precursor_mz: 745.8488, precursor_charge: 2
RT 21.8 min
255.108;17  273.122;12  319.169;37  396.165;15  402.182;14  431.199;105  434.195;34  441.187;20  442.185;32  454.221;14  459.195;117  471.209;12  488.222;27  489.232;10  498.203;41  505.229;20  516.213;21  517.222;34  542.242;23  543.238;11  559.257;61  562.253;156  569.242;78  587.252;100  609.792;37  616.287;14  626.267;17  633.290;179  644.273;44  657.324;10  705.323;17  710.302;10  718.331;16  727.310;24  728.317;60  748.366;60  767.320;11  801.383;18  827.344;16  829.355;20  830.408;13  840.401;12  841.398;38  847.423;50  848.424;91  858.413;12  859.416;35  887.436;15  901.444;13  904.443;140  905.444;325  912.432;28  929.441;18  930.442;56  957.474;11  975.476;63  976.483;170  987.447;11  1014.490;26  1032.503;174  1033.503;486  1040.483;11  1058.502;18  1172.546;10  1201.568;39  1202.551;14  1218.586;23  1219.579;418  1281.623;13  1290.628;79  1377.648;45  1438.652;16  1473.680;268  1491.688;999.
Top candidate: GGSAWGAGTLAGADGSR (0.99)
Monoisotopic mass: 1489.6910 Da
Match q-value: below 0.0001
Organism: Periconia digitata
Measured neutral mass: 1489.683 Da
Stretches of unproven order: G1-A4, T9-L10, G15-R17
Peak labels:
255.108	b(4)-H2O
273.122	b(4)
319.169	y(3)
431.199	a(5)
434.195	y(4)
441.187	b(5)-H2O
459.195	b(5)
488.222	a(6)
498.203	b(6)-H2O
505.229	y(5)
516.213	b(6)
559.257	a(7)
562.253	y(6)
569.242	b(7)-H2O
587.252	b(7)
609.792	y(13)++
626.267	b(8)-H2O
633.290	y(7)
644.273	b(8)
727.310	b(9)-H2O
830.408	a(10)
840.401	b(10)-H2O
847.423	y(9)
858.413	b(10)
901.444	a(11)
904.443	y(10)
929.441	b(11)
957.474	y(11)-H2O
975.476	y(11)
1014.490	y(12)-H2O
1032.503	y(12)
1218.586	y(13)

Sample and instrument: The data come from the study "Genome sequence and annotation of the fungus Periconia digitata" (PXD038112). Species sampled: Periconia digitata. Sample details: strain: Y3 (CNCM I-4278); material: mycelium. The proteins underwent trypsin digestion. The spectra were recorded on timsTOF Pro.